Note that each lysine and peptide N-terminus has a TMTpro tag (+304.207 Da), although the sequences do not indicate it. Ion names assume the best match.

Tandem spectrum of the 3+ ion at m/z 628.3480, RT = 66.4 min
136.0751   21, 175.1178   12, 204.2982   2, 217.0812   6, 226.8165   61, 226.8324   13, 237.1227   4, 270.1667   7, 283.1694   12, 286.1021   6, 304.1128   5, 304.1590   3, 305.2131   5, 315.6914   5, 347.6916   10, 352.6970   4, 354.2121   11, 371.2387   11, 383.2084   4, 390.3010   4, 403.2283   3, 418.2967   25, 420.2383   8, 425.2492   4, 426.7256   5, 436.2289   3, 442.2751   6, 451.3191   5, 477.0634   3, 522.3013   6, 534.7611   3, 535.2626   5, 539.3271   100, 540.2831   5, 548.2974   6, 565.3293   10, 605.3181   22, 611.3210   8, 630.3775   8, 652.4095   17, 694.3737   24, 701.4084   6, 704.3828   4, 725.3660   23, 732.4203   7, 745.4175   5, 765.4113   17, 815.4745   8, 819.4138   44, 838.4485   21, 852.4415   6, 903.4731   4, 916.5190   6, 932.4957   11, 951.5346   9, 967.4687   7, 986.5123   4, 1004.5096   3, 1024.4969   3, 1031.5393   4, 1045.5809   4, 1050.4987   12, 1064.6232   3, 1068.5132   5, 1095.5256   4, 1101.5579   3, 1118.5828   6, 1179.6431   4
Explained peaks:
b5: 819.4138
y6: 725.3660
b3: 605.3181
y7: 838.4485
y1: 175.1178
b6: 932.4957
y8: 951.5346
y5: 611.3210
b1: 420.2383
b2: 548.2974
cleaved tag: 305.2131
y4: 540.2831
y10: 1179.6431
b7: 1045.5809
b4: 704.3828
y2: 304.1590
y3: 403.2283
y9: 1064.6232
internal LNAH: 436.2289
Best hit: DQGVDIILNAHVER (0.99)
PTMs: only the fixed ones
Elemental formula: C75[13C]7H136N22[15N]2O26
Calculated monoisotopic mass: 1882.0233 Da
Precursor error: -0.6 ppm
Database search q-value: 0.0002
Observed mass: 1882.022 Da

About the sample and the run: Enzymatic digestion was performed using trypsin. MS instrument: Orbitrap Fusion Lumos.